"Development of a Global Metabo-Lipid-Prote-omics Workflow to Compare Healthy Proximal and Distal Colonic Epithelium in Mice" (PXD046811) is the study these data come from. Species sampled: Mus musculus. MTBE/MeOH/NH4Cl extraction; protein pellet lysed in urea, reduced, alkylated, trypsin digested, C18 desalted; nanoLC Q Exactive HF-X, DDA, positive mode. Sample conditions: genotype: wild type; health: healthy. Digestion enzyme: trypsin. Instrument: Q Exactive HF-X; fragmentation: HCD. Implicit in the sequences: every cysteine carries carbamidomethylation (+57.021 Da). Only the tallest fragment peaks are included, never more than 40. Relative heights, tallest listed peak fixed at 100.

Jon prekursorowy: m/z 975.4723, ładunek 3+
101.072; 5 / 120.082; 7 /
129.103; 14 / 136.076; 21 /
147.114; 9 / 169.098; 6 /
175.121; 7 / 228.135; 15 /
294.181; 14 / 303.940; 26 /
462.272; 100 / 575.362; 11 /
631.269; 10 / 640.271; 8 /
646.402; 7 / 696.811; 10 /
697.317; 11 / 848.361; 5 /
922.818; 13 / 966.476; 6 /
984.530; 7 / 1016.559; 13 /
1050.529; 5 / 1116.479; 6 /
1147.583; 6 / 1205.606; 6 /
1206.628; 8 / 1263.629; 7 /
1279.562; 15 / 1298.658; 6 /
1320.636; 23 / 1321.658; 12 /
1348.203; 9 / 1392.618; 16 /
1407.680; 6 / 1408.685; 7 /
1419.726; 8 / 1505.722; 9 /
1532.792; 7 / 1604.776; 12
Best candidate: RFDFMGTCTYLLVGSCGQNAALPAFK
Chance of being right: 99%
Mass error: +4.5 ppm | Intensity explained: 68% | Bond coverage: 13 of 25 | Protein match: Mucin-2 (Fcgbp, E9Q9C6) | Location: 463-488 | Taxon: Mus musculus | Measured neutral mass: 2923.395 Da | Order not fixed by the main ion series: R1-M5, G6-T9, S15-C16, G17-A20, P23-A24
Peak labels: {"immonium Q": 101.072, "immonium F": 120.082, "y1-H2O": 129.103, "immonium Y": 136.076, "y1": 147.114, "internal PA": 169.098, "y2": 294.181, "y4": 462.272, "y5": 575.362, "b10-H2O++": 631.269, "b10++": 640.271, "y6": 646.402, "b11++": 696.811, "b5": 697.317, "y10": 1016.559, "b9": 1116.479, "y12": 1263.629, "y13": 1320.636, "b11": 1392.618, "y14": 1419.726, "b12": 1505.722, "y15": 1532.792, "b13": 1604.776}